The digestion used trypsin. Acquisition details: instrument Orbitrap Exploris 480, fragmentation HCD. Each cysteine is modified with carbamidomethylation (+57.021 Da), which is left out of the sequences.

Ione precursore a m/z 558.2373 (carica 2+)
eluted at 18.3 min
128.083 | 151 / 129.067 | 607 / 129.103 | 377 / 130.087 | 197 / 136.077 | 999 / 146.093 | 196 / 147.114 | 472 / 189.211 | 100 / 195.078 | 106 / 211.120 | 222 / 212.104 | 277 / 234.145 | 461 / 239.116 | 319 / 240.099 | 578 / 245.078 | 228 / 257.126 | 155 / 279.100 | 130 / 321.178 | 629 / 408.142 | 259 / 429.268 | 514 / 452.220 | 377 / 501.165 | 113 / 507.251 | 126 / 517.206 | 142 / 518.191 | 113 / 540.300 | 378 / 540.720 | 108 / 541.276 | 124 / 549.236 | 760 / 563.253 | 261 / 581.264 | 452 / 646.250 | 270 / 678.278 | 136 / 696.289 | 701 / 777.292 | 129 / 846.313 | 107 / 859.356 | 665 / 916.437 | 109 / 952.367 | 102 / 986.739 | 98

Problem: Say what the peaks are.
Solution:
* 147.114 = y1
* 234.145 = y2
* 321.178 = y3
* 452.220 = y4
* 581.264 = y5
* 696.289 = y6
* 859.356 = y7
* 257.126 = b2
* 129.103 = y1-H2O
* 130.087 = y1-NH3
* 563.253 = y5-H2O
* 678.278 = y6-H2O
* 239.116 = b2-H2O
* 240.099 = b2-NH3
* 517.206 = b4-H2O
* 518.191 = b4-NH3
* 646.250 = b5-H2O
* 777.292 = b6-H2O
* 549.236 = p-H2O²⁺
* 245.078 = internal-DE
* 279.100 = internal-YD
* 408.142 = internal-YDE
* 136.077 = immonium Y

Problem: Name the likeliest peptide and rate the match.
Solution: QQYDEMSSK
Certainty: 0.99

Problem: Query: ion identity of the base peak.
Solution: m/z 136.077: immonium Y, the immonium ion of tyrosine.

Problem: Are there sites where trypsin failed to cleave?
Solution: There are none.